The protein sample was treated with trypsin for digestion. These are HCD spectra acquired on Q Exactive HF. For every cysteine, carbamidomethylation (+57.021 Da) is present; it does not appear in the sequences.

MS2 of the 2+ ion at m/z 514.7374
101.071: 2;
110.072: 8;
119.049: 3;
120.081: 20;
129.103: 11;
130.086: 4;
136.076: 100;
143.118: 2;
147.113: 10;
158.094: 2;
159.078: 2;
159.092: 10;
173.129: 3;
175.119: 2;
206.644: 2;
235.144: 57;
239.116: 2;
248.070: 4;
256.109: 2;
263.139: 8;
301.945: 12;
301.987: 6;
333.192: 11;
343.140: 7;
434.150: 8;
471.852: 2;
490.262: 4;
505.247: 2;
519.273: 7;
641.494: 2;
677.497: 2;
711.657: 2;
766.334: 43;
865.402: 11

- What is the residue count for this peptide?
  7 amino acid residues.

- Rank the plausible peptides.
  YVSCWWK
Estimated confidence: high
Lower-ranked matches: none

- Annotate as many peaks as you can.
  imm(Y) (136.08), a2 (235.14), y5 (766.33), y1-H2O (129.10), y6 (865.40), y2 (333.19), y1 (147.11), imm(W) (159.09), internal SCW (434.15), b2 (263.14), y3 (519.27), internal SC (248.07), y1-NH3 (130.09)